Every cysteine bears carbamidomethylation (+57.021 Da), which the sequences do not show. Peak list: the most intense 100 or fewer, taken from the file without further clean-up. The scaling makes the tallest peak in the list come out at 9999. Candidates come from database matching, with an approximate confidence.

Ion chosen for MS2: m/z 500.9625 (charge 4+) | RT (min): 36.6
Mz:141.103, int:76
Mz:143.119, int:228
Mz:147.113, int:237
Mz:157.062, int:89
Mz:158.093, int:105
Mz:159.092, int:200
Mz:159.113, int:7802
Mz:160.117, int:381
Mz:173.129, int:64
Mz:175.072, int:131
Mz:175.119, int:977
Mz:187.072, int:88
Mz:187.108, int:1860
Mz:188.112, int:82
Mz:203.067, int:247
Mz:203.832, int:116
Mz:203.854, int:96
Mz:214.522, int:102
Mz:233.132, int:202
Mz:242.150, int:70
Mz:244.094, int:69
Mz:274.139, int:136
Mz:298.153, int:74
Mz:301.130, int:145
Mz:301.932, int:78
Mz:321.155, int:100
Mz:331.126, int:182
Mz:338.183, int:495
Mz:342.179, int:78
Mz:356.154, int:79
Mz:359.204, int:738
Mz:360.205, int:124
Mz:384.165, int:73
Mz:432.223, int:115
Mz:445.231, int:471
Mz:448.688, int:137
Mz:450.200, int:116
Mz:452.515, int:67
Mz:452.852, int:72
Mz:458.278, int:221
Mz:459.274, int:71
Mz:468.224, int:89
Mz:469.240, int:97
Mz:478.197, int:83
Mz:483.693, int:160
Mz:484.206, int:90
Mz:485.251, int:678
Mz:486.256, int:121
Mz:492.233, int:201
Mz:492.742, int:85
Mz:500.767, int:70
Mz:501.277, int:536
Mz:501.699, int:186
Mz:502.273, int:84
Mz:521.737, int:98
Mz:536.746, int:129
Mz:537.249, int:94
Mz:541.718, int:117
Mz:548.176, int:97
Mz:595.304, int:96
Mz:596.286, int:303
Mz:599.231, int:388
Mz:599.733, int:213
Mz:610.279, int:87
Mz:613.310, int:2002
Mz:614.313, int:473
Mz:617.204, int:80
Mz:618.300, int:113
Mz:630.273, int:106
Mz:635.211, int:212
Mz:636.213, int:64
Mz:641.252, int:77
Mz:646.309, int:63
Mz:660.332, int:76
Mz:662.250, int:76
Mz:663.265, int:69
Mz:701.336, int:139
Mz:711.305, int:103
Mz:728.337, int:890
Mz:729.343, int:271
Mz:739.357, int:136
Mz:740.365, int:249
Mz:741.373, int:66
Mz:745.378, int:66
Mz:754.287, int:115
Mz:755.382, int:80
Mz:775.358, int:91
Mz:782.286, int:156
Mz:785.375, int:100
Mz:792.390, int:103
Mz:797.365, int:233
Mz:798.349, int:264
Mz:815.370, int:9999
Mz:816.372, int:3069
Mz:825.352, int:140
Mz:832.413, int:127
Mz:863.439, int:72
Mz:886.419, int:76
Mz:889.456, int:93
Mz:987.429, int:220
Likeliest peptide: HYNTNHEADDWCVPSR
Estimated probability: 0.90
Mods: only the fixed ones
Molecular formula: C84H117N27O29S
Monoisotopic mass: 1999.8231 Da
Matched intensity: 9%
Bonds covered: 11 of 15
Species: Homo sapiens
Ions assigned:
  175.119 y1
  359.204 y3
  599.231 b10(2+)
  458.278 y4
  599.733 b10(2+)+i
  159.092 immonium W
  301.130 b2
  448.688 b7(2+)
  360.205 y3+i
  541.718 b9(2+)
  618.300 y5
  630.273 b5
  158.093 y1-NH3
  484.206 b8(2+)
  342.179 y3-NH3
  384.165 b6(2+)
Probable co-eluting peptide: SVSDQFYR (2+, m/z 501.24): b2 187.108, b3 274.139, y2 338.183, y3 485.251, y4 613.310, y5 728.337, y6 815.370

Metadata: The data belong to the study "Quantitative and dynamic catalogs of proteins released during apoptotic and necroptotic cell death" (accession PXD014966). Sample species: Homo sapiens. The enzyme used for digestion was trypsin. Fragmentation | HCD.